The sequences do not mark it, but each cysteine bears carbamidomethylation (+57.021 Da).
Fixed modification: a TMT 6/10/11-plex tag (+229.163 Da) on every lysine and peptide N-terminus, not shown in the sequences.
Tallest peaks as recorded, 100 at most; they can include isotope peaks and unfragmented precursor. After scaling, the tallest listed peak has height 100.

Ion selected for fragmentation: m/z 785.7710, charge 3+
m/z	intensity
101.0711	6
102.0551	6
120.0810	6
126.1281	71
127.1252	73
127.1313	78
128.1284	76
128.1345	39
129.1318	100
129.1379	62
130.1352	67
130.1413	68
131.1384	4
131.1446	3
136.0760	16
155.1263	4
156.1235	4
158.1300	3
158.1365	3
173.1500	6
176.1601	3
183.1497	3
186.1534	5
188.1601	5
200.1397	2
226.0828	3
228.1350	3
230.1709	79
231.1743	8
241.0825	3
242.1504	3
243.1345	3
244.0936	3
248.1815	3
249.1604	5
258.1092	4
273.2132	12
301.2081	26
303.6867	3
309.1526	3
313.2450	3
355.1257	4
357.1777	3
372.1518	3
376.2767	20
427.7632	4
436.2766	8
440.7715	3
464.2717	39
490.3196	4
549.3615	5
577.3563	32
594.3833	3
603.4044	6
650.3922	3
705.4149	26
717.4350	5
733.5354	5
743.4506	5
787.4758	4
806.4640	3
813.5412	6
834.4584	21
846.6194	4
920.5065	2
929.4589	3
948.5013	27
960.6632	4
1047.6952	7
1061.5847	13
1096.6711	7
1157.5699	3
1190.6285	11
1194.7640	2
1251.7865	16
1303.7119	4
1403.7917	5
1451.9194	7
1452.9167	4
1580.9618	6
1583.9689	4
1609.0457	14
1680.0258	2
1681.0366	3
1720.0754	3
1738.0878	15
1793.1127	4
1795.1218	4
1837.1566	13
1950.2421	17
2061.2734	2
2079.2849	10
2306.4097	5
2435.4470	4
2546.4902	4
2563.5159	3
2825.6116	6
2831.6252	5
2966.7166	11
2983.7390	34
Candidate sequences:
#1 SFYGSGTIDALSNPILNK (0.99)
Monoisotopic mass: 2354.2888 Da; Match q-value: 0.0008; Organism: Homo sapiens; Neutral mass: 2354.291 Da; Residues the ladder does not order: S1-F2, Y3-T7, I8-D9, A10-N13, P14-I15
Fragment ions: {"120.0810": "imm(F)", "126.1281": "reporter", "127.1252": "reporter", "127.1313": "reporter", "128.1284": "reporter", "128.1345": "reporter", "129.1318": "reporter", "129.1379": "reporter", "130.1352": "reporter", "130.1413": "reporter", "131.1384": "reporter", "131.1446": "reporter", "136.0760": "imm(Y)", "230.1709": "whole tag", "231.1743": "whole tag iso1", "376.2767": "y1", "436.2766": "a2", "464.2717": "b2", "490.3196": "y2", "603.4044": "y3", "705.4149": "y11-NH3(2+)", "813.5412": "y5", "929.4589": "b7", "1157.5699": "b9"}

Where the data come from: The sample derives from Homo sapiens. Sample conditions: strain: iPSC line with NKX2-1 GFP and SFTPC tdTomato reporters; material: iPSC-derived alveolar epithelial type 2 cells; genotype: doxycycline-inducible KRAS G12D in AAVS1; extract: whole proteome; tmt mix: doxycycline vs vehicle. For digestion, trypsin was used. The instrument used was Q Exactive HF-X. Fragment peaks have been charge-reduced to 1+ wherever their charge could be determined.